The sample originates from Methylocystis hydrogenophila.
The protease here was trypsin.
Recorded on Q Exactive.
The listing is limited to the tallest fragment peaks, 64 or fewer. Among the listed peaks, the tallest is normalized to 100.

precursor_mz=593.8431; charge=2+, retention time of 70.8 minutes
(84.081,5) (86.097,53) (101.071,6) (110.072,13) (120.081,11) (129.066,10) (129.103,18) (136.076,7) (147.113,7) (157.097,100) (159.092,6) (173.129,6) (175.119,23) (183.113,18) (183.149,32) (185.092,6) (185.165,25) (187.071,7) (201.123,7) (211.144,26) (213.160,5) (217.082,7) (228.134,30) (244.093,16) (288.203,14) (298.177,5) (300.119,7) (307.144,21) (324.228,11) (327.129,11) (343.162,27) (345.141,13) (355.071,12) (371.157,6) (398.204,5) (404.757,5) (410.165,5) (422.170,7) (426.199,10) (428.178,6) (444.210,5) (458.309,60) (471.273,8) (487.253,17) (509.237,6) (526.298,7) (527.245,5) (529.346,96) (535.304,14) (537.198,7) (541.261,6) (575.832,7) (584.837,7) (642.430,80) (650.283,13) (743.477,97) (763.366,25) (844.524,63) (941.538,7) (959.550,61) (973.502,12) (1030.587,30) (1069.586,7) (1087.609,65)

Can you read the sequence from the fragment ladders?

Precursor record: m/z 593.8431 | charge 2+ | neutral mass 1185.672 Da.

From the C-terminus, the y series, with water plus one proton (19.018) as its origin:
y1 175.119: +156.101 = R
y2 288.203: +113.084 = L/I
y4 458.309: +170.106 = a gap that may be A + V, or G + L/I (this step gives no order)
y5 529.346: +71.037 = A
y6 642.430: +113.084 = L/I
y7 743.477: +101.047 = T
y8 844.524: +101.047 = T
y9 959.550: +115.026 = D
y10 1030.587: +71.037 = A
y11 1087.609: +57.022 = G
What is left from the last y ion to MH+: 99.07 = V

Series: b; read from: N-terminus; start: a proton (1.007):
b(n) 157.097: +156.090 = a gap that may be R, or G + V (this step gives no order)
b(n) 228.134: +71.037 = A
b(n) 343.162: +115.028 = D
b(n) 444.210: +101.048 = T

Combined: VGADTTLA[170.106 Da]LR. These steps give only the mass of each gap. I and L are not distinguished.

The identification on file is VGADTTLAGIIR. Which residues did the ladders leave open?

The gap of 170.106 is GI, calculated 170.106.
The whole peptide comes to 1185.672 Da, against 1185.672 measured.

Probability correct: 0.99
Annotated peaks:
b2: 157.097
y7: 743.477
y5: 529.346
y6: 642.430
y11: 1087.609
y8: 844.524
y9: 959.550
y4: 458.309
imm. L/I: 86.097
b3: 228.134
y10: 1030.587
b4: 343.162
y1: 175.119
a2: 129.103
int GAD: 244.093
y11-H2O^2+: 535.304
y2: 288.203
int GADT: 345.141
b5-H2O: 426.199
int GA: 129.066
y9-H2O^2+: 471.273
int DT: 217.082
y9-H2O: 941.538
prec-H2O^2+: 584.837
int AD: 187.071
int GA-CO: 101.071
b6-H2O: 527.245
b5: 444.210